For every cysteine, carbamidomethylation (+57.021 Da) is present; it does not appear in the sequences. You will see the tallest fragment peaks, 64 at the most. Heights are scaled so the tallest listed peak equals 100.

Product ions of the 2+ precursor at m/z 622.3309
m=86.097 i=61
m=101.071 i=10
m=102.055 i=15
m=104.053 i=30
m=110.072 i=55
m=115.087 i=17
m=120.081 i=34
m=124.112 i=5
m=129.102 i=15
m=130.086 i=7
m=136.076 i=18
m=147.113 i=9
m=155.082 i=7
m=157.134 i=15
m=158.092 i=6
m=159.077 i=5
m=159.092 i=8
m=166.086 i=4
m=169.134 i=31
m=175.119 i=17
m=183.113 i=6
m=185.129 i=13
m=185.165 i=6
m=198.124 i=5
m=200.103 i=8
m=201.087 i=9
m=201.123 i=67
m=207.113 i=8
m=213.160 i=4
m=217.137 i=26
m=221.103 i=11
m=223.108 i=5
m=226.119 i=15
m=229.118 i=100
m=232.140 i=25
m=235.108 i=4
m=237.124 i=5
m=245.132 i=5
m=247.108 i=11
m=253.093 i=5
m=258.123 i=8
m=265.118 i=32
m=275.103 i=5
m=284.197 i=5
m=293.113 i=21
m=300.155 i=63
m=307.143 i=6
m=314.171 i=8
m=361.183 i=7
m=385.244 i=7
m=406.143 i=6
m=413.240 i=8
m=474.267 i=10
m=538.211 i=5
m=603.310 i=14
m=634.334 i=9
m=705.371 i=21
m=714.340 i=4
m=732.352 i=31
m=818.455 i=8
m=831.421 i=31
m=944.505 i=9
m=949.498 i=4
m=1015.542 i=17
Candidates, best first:
- VEALVEELEGR [high]
Formula: C53H90N14O20
Calculated monoisotopic mass: 1242.6456 Da
Matched intensity: 53%
Bond coverage: 9 of 10
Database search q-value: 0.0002
Measured neutral mass: 1242.647 Da
Ion assignments: 175.119 = y1; 232.140 = y2; 361.183 = y3; 474.267 = y4; 603.310 = y5; 732.352 = y6; 831.421 = y7; 944.505 = y8; 1015.542 = y9; 229.118 = b2; 300.155 = b3; 413.240 = b4; 158.092 = y1-NH3; 714.340 = y6-H2O; 201.123 = a2; 385.244 = a4; 157.134 = internal-AL-CO; 185.129 = internal-AL; 185.165 = internal-LV-CO; 201.087 = internal-EA; 213.160 = internal-LV; 284.197 = internal-ALV; 314.171 = internal-EAL; 86.097 = imm. L/I; 102.055 = imm. E
Probably co-isolated: EYMIAMQSLR, charge 2, m/z 621.30; its peaks: 293.113 = b2; 634.334 = y5; 705.371 = y6; 818.455 = y7; 949.498 = y8

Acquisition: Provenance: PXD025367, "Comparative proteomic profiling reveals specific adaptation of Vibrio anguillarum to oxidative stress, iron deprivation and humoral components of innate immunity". Conditions of this sample: organism: Vibrio anguillarum. Digestion was done with trypsin. The measurements used Q Exactive as the mass spectrometer and HCD for fragmentation.